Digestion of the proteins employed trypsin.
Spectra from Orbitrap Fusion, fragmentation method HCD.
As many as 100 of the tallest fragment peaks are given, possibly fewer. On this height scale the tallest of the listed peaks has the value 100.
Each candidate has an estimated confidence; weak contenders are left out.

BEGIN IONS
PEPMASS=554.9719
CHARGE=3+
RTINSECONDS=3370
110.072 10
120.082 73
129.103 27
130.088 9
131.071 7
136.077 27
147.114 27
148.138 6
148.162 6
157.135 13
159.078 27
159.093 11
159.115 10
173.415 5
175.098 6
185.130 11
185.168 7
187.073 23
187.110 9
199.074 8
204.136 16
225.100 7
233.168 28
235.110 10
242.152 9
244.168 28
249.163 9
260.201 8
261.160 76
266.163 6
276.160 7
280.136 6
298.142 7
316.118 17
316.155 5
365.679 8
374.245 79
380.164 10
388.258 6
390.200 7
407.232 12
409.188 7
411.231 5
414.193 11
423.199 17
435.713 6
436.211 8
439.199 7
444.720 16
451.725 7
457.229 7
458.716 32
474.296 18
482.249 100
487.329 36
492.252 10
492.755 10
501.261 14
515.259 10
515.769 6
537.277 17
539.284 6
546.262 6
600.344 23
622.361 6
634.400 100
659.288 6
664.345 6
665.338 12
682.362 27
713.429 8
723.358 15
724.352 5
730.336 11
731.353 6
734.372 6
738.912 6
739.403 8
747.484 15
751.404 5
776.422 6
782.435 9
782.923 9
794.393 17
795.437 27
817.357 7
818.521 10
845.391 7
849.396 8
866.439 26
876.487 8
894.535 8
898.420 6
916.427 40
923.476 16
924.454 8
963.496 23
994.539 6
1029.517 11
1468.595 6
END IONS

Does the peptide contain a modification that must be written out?
No, none.

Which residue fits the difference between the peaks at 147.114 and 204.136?
Spacing 57.022 -> glycine (G), residue mass 57.021.

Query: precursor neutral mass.
It is 1661.894 Da, since (m/z − 1.00728) × 3 gives that value.

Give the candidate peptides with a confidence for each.
1. VSHKDYDAIFILGGK, 0.99

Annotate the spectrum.
110.072: Imm-H | 120.082: Imm-F | 129.103: y1-H2O | 130.088: y1-NH3 | 136.077: Imm-Y | 147.114: y1 | 157.135: internal-AI-CO | 159.078: internal-DA-CO | 159.115: a2 | 185.130: internal-AI | 187.073: internal-DA | 187.110: b2 | 204.136: y2 | 225.100: internal-SH | 244.168: y5 2+ | 261.160: y3 | 266.163: internal-HK | 365.679: b6 2+ | 374.245: y4 | 414.193: b7-H2O 2+ | 423.199: b7 2+ | 458.716: b8 2+ | 487.329: y5 | 515.259: b9 2+ | 634.400: y6 | 738.912: y13 2+ | 747.484: y7 | 818.521: y8 | 845.391: b7 | 898.420: b8-H2O | 916.427: b8 | 1029.517: b9

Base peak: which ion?
Ion: y6. m/z: 634.400. Corresponds to the last 6 residues (FILGGK), charge 1+.